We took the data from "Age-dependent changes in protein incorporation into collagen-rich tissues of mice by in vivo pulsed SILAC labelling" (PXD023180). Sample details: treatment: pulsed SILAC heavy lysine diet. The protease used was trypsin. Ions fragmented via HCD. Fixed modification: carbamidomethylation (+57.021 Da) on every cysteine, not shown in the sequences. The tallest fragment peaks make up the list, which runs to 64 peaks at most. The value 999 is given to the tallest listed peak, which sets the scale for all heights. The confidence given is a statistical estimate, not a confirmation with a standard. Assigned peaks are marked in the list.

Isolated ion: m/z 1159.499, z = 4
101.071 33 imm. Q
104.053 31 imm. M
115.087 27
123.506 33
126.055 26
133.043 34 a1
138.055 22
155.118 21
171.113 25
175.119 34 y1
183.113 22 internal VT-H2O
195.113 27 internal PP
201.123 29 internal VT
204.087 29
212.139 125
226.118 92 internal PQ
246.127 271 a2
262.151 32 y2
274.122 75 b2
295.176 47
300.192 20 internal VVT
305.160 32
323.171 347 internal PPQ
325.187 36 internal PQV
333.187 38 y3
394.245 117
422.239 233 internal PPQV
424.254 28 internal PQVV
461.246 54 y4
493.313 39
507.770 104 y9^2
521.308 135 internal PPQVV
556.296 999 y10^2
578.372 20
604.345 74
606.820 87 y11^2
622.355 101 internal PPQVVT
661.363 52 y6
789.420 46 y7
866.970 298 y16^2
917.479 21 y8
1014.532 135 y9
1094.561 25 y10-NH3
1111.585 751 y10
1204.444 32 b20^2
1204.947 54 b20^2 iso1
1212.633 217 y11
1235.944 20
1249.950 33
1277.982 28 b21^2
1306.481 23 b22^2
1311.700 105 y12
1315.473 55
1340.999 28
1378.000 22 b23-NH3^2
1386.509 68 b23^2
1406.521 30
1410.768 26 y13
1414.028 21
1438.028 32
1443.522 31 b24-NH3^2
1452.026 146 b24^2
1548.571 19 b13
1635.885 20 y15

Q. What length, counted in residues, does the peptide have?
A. Length: 40 residues.

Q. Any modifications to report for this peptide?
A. No modification to report.

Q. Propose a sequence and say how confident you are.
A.
* CIPASFHCDEESDCPDRSDEFGCMPPQVVTPPQQSIQASR - 0.99